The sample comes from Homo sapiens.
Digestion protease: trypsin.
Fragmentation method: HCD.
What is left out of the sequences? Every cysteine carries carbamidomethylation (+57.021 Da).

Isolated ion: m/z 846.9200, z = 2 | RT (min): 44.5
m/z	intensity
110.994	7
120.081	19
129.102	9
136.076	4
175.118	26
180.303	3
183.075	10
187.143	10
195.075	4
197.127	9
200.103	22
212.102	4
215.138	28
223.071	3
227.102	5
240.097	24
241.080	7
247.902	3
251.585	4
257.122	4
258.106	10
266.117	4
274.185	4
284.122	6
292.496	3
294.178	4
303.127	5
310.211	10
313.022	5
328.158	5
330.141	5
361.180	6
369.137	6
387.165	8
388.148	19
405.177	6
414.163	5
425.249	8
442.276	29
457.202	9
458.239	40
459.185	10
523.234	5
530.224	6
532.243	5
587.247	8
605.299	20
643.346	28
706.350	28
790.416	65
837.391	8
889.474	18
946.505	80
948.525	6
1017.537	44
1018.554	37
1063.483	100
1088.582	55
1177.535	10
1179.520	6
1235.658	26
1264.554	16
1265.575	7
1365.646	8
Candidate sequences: {"AQQEFAAGVFSNPAVR with an M+1 precursor": "90%"}
Molecular formula: C75H114N22O23
Calculated mass: 1690.8427 Da
Residues whose order the peaks leave open: A1-Q2, S11-N12, P13-A14
Interpreted peaks:
120.08	imm F
175.12	y1
183.08	b2-NH3
200.10	b2
212.10	NP internal
240.10	QE-H2O internal
257.12	QQ internal
258.11	QE internal
274.19	y2
328.16	b3
387.17	QEF-H2O internal
405.18	QEF internal
425.25	y4-NH3
442.28	y4
457.20	b4
587.25	b5-NH3
643.35	y6
790.42	y7
889.47	y8
946.51	y9
1017.54	y10
1088.58	y11
1235.66	y12